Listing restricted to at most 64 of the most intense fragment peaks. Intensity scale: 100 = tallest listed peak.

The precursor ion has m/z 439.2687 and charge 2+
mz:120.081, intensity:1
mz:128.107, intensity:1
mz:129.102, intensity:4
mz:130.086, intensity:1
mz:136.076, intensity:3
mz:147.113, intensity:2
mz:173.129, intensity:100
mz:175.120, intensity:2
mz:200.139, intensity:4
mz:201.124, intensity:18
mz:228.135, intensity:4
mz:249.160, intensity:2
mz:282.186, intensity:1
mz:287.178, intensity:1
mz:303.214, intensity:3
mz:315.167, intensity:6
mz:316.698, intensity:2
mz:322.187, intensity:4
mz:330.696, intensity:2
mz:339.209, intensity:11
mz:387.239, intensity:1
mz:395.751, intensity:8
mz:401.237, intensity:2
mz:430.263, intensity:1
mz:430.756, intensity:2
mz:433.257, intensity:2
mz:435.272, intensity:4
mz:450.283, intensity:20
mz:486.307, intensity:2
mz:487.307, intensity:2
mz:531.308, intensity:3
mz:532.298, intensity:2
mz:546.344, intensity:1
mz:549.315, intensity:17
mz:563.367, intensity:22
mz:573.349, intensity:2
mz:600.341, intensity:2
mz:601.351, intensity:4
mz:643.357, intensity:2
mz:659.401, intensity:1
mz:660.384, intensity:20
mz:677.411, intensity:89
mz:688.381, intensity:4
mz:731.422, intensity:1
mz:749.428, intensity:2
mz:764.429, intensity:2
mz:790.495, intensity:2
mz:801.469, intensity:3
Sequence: SLNLFRK (prob. 99%)
Chemical formula: C40H68N12O10 | Calculated mass: 876.5181 Da | Error: +5.4 ppm | Intensity explained: 83% | Backbone bonds with an ion: 6 of 6 | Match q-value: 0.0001 | From protein: Rhodopsin-like GPCR superfamily:Beta-lactamase-like (MMP0431, Q6M041) | Residues: 115-121 | Organism: Methanococcus maripaludis | Observed mass: 876.523 Da
Identified fragments: 120.081 = Imm-F | 129.102 = y_1-H2O | 130.086 = y_1-NH3 | 147.113 = y_1 | 173.129 = a_2 | 200.139 = LN-CO internal | 201.124 = b_2 | 228.135 = LN internal | 282.186 = y_4++ | 303.214 = y_2 | 315.167 = b_3 | 330.696 = y_5-NH3++ | 339.209 = y_5++ | 387.239 = y_6-NH3++ | 395.751 = y_6++ | 430.263 = precursor-H2O++ | 430.756 = precursor-NH3++ | 433.257 = y_3-NH3 | 450.283 = y_3 | 531.308 = NLFR internal | 546.344 = y_4-NH3 | 563.367 = y_4 | 660.384 = y_5-NH3 | 677.411 = y_5 | 731.422 = b_6 | 790.495 = y_6

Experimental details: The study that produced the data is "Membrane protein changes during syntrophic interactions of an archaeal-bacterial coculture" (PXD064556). Species listed for the study: Nitratidesulfovibrio vulgaris str. Hildenborough and Methanococcus maripaludis S2. The sample: treatment: monoculture; material: whole cells; medium: CCMA medium, anaerobic, 37 °C; time: stationary phase. The peptides result from digestion with trypsin. The measurements used Orbitrap Exploris 480 as the mass spectrometer and HCD for fragmentation.